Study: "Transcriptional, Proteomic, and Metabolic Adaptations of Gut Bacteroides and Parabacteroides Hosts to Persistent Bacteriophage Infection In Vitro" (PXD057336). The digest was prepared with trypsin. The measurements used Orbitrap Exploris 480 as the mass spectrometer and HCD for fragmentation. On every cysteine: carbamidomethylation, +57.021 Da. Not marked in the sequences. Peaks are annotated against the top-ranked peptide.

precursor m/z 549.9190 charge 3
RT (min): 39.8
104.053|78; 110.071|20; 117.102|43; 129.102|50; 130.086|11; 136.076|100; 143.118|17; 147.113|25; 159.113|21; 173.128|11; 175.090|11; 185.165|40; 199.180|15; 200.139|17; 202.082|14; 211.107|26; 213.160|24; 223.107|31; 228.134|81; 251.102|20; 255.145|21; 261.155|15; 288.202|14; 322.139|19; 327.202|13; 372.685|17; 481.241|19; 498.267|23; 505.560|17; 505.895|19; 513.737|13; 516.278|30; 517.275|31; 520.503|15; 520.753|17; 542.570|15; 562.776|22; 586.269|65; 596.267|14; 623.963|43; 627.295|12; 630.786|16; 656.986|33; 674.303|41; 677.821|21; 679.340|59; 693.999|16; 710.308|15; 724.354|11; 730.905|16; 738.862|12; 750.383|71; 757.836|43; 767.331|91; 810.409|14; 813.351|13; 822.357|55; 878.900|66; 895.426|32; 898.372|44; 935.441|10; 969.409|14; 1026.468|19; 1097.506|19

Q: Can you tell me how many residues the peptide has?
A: Number of residues: 16.

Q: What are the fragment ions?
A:
104.053 imm. M
129.102 y1-H2O
130.086 y1-NH3
136.076 imm. Y
147.113 y1
202.082 int GGS
261.155 y2
322.139 int SYA
481.241 y4
498.267 b6-H2O
516.278 b6
596.267 y5
679.340 b7
710.308 y6
750.383 b8
767.331 y7
898.372 y8
969.409 y9

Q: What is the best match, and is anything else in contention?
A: {"KGGSVSYAMGNDGYNK": 0.99}

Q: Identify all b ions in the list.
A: b6, b7 and b8.

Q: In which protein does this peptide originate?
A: TonB-dependent receptor (DW712_00545, A0A414LKT0, Bacteroides intestinalis), residues 240 to 255 (other genes whose proteins hold it: 1).